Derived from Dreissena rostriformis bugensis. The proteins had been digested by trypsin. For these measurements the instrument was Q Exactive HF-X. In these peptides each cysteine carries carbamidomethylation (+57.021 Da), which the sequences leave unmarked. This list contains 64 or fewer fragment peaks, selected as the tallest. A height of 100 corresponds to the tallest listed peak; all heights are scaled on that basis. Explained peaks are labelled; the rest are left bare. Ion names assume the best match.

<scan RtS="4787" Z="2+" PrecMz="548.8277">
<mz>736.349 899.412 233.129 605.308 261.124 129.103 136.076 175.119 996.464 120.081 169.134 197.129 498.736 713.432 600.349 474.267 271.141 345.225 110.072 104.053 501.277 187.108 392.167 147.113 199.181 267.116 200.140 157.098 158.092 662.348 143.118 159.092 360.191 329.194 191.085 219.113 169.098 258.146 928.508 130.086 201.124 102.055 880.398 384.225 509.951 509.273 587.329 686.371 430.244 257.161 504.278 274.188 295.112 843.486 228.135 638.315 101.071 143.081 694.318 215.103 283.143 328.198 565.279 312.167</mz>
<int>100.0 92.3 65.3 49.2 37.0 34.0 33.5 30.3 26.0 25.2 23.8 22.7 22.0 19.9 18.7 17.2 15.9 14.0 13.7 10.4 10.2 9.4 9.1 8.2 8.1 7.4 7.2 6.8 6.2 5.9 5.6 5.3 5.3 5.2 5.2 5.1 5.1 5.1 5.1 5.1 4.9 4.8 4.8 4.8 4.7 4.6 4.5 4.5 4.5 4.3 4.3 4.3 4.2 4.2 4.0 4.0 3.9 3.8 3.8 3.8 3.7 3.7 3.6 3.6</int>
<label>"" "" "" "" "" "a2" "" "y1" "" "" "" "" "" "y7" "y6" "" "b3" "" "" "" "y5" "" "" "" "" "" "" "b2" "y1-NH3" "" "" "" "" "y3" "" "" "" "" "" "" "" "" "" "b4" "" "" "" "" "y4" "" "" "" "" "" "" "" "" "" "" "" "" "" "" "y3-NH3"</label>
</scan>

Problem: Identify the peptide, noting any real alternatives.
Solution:
- GVNILVATPGR: 99%

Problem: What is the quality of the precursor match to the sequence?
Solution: Theory gives m/z 548.8273; the error is then +0.7 ppm.

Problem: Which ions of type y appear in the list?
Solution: y1, y3, y4, y5, y6 and y7.